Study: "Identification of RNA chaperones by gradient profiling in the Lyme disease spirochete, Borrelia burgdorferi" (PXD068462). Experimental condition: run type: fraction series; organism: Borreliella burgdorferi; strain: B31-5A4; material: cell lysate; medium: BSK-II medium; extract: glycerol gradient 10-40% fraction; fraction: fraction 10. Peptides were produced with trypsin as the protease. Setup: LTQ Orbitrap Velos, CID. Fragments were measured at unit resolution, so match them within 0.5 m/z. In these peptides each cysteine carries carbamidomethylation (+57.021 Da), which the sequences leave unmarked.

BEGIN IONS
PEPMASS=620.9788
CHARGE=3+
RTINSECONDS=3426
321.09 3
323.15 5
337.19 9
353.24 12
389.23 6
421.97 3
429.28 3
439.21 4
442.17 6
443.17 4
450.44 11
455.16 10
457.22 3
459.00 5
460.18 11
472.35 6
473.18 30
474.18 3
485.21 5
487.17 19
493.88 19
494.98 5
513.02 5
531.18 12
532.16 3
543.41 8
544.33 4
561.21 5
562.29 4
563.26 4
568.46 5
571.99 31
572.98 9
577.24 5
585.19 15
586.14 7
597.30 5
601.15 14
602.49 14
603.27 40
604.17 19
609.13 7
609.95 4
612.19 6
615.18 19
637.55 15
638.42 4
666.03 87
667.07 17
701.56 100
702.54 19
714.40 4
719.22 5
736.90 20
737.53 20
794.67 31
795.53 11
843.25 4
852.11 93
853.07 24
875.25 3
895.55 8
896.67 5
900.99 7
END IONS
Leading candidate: ASDDAAGMGVSGKINAQIR (99%)
Mods: none | Intensity explained: 57% | Residues the ladder does not order: G12-K13, A16-R19
What each peak is: 487.17 = y4+, 601.15 = y5+, 714.40 = y6+, 450.44 = y8++, 493.88 = y9++, 543.41 = y10++, 571.99 = y11++, 637.55 = y12++, 666.03 = y13++, 701.56 = y14++, 736.90 = y15++, 794.67 = y16++, 852.11 = y17++, 895.55 = y18++, 460.18 = b5+, 531.18 = b6+, 719.22 = b8+, 875.25 = b10+, 615.18 = precursor-H2O+++, 532.16 = b6+ isotope